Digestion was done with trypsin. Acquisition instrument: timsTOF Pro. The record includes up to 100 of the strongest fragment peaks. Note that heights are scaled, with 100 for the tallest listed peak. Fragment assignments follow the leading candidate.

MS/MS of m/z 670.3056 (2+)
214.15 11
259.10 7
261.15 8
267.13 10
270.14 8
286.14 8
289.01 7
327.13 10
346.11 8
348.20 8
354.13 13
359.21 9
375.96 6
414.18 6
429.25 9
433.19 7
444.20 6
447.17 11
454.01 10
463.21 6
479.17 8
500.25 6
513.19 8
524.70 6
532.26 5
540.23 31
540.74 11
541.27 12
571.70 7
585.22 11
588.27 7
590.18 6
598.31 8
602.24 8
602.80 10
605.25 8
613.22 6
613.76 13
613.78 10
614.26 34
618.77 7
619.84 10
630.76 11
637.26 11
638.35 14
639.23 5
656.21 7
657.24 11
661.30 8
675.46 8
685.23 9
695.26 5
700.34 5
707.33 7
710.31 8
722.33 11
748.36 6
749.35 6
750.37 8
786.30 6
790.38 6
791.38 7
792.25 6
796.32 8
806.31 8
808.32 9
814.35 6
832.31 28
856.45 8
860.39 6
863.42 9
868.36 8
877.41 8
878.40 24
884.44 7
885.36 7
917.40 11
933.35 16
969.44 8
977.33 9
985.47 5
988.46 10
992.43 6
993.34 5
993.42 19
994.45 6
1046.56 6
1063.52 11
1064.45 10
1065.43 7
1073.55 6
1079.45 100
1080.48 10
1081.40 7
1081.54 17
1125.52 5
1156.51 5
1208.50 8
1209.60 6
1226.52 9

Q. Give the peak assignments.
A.
* 748.36 = y6
* 877.41 = y7 +E
* 992.43 = y8 +D
* 1079.45 = y9 +S
* 540.23 = y9(2+)
* 1226.52 = y10 +F
* 613.76 = y10(2+)
* 261.15 = b2 +LF
* 348.20 = b3 +S
* 463.21 = b4 +D
* 808.32 = b7 +ESE
* 860.39 = y7-NH3
* 1208.50 = y10-H2O
* 605.25 = y10-NH3(2+)
* 661.30 = prec-H2O(2+)
* 354.13 = internal SEH
* 479.17 = internal FSDE

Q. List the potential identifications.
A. LFSDESEHFTK
How sure: high, 99%

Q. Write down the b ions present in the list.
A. b2, b3, b4 and b7.

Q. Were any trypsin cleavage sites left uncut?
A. No site was missed.

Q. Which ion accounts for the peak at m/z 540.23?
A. m/z 540.23 is labelled y9(2+), which refers to the last 9 residues (SDESEHFTK), charge 2+.

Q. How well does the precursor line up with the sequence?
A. The theoretical value, m/z 670.3119, yields a relative error of -9.4 ppm.